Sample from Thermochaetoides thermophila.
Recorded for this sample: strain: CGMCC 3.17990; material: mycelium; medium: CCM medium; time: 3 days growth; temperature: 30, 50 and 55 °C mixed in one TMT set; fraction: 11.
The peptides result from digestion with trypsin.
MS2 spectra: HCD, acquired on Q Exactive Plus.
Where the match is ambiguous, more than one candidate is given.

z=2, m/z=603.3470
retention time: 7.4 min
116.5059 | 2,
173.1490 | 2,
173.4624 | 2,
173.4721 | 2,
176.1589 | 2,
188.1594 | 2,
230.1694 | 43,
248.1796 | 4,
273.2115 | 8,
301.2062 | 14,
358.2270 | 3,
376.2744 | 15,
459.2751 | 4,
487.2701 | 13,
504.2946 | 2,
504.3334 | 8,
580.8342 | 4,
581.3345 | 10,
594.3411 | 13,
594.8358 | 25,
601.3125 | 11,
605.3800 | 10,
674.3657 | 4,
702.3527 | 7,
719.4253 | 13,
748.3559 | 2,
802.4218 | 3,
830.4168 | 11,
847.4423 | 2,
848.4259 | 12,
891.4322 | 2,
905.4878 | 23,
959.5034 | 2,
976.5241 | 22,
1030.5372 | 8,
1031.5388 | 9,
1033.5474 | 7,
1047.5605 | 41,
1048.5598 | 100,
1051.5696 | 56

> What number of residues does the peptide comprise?
A total of 7 residues.

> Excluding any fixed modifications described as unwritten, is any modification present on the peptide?
The answer is yes: a TMT 6/10/11-plex tag on the N-terminus and a TMT 6/10/11-plex tag on K7.

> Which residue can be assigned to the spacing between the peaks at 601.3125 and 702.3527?
That is a gap of 101.0402, so it matches threonine (T) (residue mass 101.0477).

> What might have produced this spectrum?
[TMT6plex]-AGENTQK[TMT6plex], 99%

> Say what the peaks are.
[(376.2744, "y1"), (504.3334, "y2"), (605.3800, "y3"), (719.4253, "y4"), (905.4878, "y6"), (301.2062, "b1"), (358.2270, "b2"), (487.2701, "b3"), (601.3125, "b4"), (702.3527, "b5"), (830.4168, "b6"), (273.2115, "a1"), (459.2751, "a3"), (674.3657, "a5"), (802.4218, "a6"), (594.3411, "p-H2O++"), (594.8358, "p-NH3++"), (230.1694, "tag ion")]

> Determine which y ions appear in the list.
y1, y2, y3, y4 and y6.

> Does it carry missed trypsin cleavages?
No missed cleavages.

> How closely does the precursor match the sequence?
Error in ppm: -1.9 (calculated m/z 603.3481).

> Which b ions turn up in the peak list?
b1, b2, b3, b4, b5 and b6.